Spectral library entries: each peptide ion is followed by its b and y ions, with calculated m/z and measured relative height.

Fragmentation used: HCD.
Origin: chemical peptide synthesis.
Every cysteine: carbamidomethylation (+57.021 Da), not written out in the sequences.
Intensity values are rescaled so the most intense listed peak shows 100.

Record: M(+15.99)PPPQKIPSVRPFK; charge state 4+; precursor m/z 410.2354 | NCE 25
147.113 3 y1
245.095 1 b2
277.501 6 y7(3+)
294.181 1 y2
315.196 1 y8(3+)
323.705 1 y5(2+)
342.148 1 b3
348.181 1 b6(2+)
357.894 1 y9(3+)
367.221 2 y6(2+)
391.234 2 y3
400.580 1 y10(3+)
404.723 1 b7(2+)
415.748 100 y7(2+)
432.931 9 y11(3+)
439.201 1 b4
465.282 43 y12(3+)
472.290 8 y8(2+)
497.633 22 y13(3+)
536.337 3 y9(2+)
547.335 1 y4
567.260 3 b5
600.367 1 y10(2+)
646.404 2 y5
648.893 4 y11(2+)
695.354 2 b6
697.419 2 y12(2+)
733.436 6 y6
808.439 1 b7
830.488 9 y7
943.572 1 y8
1071.667 1 y9

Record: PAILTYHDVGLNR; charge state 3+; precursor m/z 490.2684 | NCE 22
169.097 36 b2
175.119 2 y1
282.181 13 b3
289.162 1 y2
395.265 3 b4
398.721 16 b7(2+)
402.246 1 y3
405.714 14 y7(2+)
456.235 25 b8(2+)
459.267 18 y4
487.246 9 y8(2+)
496.313 2 b5
505.769 8 b9(2+)
534.280 1 b10(2+)
537.770 27 y9(2+)
558.336 17 y5
594.312 49 y10(2+)
647.843 1 b12(2+)
650.854 100 y11(2+)
659.376 3 b6
673.363 26 y6
686.373 73 y12(2+)
810.422 6 y7
911.462 1 b8
973.485 3 y8
1074.533 2 y9

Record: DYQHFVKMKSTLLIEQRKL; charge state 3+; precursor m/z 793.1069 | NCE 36
132.102 5 y1
260.197 20 y2
279.098 21 b2
407.156 14 b3
416.298 10 y3
450.287 6 y7(2+)
544.215 36 b4
544.357 52 y4
589.295 8 b9(2+)
673.399 62 y5
691.283 31 b5
786.483 100 y6
790.352 24 b6
899.567 88 y7
917.553 8 y15(2+)
1012.651 25 y8
1113.699 15 y9
1200.731 30 y10